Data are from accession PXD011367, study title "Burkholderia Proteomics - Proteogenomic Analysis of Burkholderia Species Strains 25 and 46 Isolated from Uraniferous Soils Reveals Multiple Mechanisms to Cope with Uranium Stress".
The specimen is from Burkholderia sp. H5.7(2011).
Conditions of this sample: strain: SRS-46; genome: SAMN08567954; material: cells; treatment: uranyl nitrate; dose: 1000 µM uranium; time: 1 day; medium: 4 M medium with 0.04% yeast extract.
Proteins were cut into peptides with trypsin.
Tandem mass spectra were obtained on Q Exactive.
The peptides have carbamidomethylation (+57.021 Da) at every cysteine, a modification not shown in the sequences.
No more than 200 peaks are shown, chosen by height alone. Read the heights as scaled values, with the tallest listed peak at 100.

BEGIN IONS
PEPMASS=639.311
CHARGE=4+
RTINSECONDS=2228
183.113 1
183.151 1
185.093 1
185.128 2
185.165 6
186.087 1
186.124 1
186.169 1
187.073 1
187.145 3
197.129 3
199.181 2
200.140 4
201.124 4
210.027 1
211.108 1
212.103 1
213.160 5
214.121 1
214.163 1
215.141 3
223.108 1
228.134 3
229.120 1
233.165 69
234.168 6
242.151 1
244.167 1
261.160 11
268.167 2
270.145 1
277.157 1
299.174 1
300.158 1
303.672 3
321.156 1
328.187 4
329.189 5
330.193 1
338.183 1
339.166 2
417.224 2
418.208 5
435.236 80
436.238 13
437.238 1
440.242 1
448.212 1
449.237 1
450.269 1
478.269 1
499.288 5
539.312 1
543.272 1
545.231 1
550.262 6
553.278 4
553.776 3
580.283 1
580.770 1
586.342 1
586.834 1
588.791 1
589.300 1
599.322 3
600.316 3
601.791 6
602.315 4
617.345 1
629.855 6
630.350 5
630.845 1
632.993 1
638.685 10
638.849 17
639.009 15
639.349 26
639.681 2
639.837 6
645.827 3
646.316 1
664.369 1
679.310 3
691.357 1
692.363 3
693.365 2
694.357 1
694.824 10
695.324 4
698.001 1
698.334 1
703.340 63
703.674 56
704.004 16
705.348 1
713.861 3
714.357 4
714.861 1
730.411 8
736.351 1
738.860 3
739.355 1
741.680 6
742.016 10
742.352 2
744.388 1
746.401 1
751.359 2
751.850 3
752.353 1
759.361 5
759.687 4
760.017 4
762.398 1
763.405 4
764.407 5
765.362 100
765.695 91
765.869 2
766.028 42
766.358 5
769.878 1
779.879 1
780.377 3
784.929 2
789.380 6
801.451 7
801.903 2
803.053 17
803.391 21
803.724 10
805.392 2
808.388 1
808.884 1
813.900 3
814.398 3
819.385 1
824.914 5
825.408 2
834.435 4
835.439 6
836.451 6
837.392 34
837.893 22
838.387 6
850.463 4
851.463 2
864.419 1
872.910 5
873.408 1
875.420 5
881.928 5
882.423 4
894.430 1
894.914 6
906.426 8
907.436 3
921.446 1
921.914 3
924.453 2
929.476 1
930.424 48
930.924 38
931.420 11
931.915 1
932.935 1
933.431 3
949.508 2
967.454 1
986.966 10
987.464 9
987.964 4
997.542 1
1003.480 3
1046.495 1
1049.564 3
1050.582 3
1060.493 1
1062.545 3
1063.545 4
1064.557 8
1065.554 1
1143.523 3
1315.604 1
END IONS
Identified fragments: internal-IA at 185.13; internal-AD at 187.07; internal-NL-CO at 200.14; internal-LD-CO at 201.12; internal-NL at 228.13; internal-LD at 229.12; a2 at 233.17; a2 13C at 234.17; b2 at 261.16; internal-IAD at 300.16; y2-NH3 at 321.16; y2 at 338.18; y3-H2O at 417.22; y3-NH3 at 418.21; y3 at 435.24; y3 13C at 436.24; y3 13C2 at 437.24; y4 at 550.26; y10++ at 645.83; y5 at 679.31; y18+++ at 703.34; y18+++ 13C at 703.67; y18+++ 13C2 at 704.00; y12++ at 738.86; y19+++ at 741.68; y19+++ 13C at 742.02; y19+++ 13C2 at 742.35; y20+++ at 765.36; y20+++ 13C at 765.70; y20+++ 13C2 at 766.03; y20+++ 13C3 at 766.36; y13-H2O++ at 780.38; y13++ at 789.38; y21+++ at 803.05; y21+++ 13C at 803.39; y21+++ 13C2 at 803.72; b7 at 805.39; b15++ at 824.91; b16-H2O++ at 872.91; b16-H2O++ 13C at 873.41; y15++ at 875.42; b16++ at 881.93; b16++ 13C at 882.42; b8 at 906.43; b8 13C at 907.44; y16++ at 932.94; y16++ 13C at 933.43; b19++ at 1060.49
Peptide matches: {"FIADSRDTATGERLDNLEDPYR": 0.99}
Formula: C108H168N32O40
Order not shown by the fragments: S5-R6, G11-E12, R13-D15, Y21-R22